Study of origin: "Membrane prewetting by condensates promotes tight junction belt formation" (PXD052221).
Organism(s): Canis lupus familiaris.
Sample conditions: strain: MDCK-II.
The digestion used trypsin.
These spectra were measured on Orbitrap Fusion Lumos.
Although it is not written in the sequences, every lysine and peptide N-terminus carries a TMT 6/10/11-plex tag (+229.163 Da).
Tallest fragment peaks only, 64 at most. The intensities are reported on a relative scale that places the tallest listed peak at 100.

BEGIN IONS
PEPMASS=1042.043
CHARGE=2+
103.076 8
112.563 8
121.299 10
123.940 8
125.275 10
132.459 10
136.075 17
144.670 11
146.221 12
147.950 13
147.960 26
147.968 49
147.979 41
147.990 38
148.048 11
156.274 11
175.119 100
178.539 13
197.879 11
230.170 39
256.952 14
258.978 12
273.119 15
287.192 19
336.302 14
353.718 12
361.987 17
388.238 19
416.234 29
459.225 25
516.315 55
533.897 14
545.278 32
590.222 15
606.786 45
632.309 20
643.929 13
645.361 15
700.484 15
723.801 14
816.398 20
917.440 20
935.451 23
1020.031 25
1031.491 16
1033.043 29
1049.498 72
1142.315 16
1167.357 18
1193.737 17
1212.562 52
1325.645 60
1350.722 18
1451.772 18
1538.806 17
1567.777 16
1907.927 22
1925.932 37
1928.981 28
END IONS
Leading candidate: GEESTTTNYLIELIDR
P(correct): 99%
Formula: C87[13C]4H148N21[15N]O33; Intensity explained: 52%; Cleavages seen: 12 of 15; Observed mass: 2082.071 Da; Order taken from the database: L13-D15
Peaks accounted for: 175.119 is y1+; 516.315 is y4+; 645.361 is y5+; 1350.722 is y11+; 1451.772 is y12+; 1538.806 is y13+; 287.192 is b1+; 416.234 is b2+; 545.278 is b3+; 632.309 is b4+; 935.451 is b7+; 1049.498 is b8+; 1212.562 is b9+; 1325.645 is b10+; 1567.777 is b12+; 273.119 is y2-NH3+; 816.398 is b6-H2O+; 917.440 is b7-H2O+; 1031.491 is b8-H2O+; 388.238 is a2+; 1033.043 is parent-H2O++; 136.075 is imm Y; 230.170 is intact tag